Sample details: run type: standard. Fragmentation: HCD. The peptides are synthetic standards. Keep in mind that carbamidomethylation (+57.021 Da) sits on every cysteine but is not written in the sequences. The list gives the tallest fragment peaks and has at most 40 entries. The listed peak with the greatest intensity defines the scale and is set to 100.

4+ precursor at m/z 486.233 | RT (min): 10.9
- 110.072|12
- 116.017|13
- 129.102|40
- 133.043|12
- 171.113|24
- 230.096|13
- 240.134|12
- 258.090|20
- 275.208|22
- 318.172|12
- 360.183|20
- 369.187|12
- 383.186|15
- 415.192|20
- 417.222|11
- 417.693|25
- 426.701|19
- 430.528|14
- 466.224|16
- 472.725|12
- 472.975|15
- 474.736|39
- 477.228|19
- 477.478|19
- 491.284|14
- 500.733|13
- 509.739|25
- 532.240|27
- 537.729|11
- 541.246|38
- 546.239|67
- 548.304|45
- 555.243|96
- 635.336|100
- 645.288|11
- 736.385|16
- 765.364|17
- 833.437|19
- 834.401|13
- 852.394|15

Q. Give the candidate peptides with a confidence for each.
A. EQDRVHSPCPTSGSEKK [99%]

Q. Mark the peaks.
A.
immonium H: 110.072
y1-H2O+: 129.102
immonium C(cam): 133.043
internal-PC-CO: 230.096
internal-PC: 258.090
y2+: 275.208
y6++: 318.172
y7-NH3++: 360.183
b6++: 383.186
y8++: 417.222
b7-H2O++: 417.693
b7++: 426.701
b8-H2O++: 466.224
y4+: 491.284
b9-H2O++: 546.239
y5+: 548.304
b9++: 555.243
y6+: 635.336
b11-H2O++: 645.288
y7+: 736.385
b6+: 765.364
y8+: 833.437
b7+: 852.394

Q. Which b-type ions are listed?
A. b6, b7 and b9.

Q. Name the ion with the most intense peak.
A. The m/z 635.336 peak is y6+, meaning the last 6 residues (SGSEKK), charge 1+.